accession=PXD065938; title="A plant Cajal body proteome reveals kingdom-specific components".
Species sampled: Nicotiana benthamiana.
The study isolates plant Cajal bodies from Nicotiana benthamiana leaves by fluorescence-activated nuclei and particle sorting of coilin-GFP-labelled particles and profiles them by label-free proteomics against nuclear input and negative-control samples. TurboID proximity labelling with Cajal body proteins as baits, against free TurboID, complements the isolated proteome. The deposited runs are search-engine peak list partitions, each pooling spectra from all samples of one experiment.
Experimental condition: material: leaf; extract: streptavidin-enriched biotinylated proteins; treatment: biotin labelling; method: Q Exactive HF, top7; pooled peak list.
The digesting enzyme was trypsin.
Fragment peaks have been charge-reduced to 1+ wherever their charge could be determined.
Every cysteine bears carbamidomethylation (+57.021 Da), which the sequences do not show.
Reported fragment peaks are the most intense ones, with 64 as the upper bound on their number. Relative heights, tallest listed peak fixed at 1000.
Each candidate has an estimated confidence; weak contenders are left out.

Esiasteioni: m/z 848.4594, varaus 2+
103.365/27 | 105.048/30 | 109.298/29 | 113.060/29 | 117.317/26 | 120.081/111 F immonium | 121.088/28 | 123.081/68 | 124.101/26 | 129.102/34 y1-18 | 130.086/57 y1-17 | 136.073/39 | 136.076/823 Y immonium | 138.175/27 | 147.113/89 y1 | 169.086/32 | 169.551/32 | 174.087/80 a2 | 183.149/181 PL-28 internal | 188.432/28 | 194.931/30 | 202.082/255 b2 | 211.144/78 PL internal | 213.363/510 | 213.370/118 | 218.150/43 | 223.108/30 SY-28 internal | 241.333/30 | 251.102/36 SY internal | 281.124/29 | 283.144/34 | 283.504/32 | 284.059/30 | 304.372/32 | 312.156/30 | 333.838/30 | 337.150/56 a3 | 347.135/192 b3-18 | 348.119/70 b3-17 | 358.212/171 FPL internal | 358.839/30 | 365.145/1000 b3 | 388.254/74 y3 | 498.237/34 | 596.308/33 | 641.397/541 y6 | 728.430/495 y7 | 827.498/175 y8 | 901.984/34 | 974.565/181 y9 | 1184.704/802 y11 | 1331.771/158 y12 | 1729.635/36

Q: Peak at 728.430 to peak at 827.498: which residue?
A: The step is 99.068; valine (V) has residue mass 99.068 and matches it.

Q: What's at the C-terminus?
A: K, lysine.

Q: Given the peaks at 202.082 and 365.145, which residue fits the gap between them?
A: Here the gap is 163.063, a match for tyrosine (Y) with its residue mass of 163.063.

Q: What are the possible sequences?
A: NSYFPLFVSPGVLQK
Match probability: 99%